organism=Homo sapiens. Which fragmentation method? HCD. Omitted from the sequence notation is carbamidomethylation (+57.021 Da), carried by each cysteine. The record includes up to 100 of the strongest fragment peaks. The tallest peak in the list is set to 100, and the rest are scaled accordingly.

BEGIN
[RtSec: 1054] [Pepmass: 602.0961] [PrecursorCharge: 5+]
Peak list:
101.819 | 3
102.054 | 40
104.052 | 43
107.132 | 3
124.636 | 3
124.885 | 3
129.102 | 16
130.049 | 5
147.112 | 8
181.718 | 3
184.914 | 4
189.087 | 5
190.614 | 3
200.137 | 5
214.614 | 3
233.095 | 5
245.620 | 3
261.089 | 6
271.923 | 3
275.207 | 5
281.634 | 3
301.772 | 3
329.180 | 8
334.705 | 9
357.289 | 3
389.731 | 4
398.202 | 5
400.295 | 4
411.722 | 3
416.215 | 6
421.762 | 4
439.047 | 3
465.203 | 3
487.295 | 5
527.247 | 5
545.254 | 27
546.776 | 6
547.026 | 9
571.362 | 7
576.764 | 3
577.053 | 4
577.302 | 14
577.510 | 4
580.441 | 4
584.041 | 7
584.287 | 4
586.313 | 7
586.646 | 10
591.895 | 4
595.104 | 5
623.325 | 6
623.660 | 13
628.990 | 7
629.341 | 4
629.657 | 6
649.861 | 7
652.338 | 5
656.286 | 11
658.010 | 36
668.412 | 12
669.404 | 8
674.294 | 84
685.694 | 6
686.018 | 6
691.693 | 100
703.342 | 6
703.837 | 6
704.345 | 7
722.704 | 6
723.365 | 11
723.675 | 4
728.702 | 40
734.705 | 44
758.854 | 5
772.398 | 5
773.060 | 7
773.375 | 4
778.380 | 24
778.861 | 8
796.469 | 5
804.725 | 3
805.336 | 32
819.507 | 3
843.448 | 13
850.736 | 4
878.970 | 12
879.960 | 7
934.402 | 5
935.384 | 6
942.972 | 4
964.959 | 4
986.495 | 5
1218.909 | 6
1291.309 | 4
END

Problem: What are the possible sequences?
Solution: KAESEEMETSQAGSKDKKMDQPPQAKK
Estimated confidence: 99%

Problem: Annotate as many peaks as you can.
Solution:
| m/z | ion |
|---|---|
| 147.112 | y1 |
| 275.207 | y2 |
| 668.412 | y6 |
| 334.705 | y6++ |
| 796.469 | y7 |
| 649.861 | y11++ |
| 843.448 | y15++ |
| 878.970 | y16++ |
| 586.313 | y16+++ |
| 628.990 | y17+++ |
| 658.010 | y18+++ |
| 691.693 | y19+++ |
| 734.705 | y20+++ |
| 778.380 | y21+++ |
| 200.137 | b2 |
| 329.180 | b3 |
| 416.215 | b4 |
| 545.254 | b5 |
| 674.294 | b6 |
| 805.336 | b7 |
| 129.102 | y1-H2O |
| 577.302 | y10-NH3++ |
| 398.202 | b4-H2O |
| 527.247 | b5-H2O |
| 656.286 | b6-H2O |
| 189.087 | internal-TS |
| 233.095 | internal-EM-CO |
| 261.089 | internal-EM |
| 102.054 | imm E |
| 104.052 | imm M |
| 586.646 | y16+++ 13C |

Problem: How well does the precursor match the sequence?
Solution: Calc. m/z 602.0960, error +0.2 ppm.

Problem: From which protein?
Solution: Heat shock 70 kDa protein 4 (HSPA4, P34932), residues 543 to 569.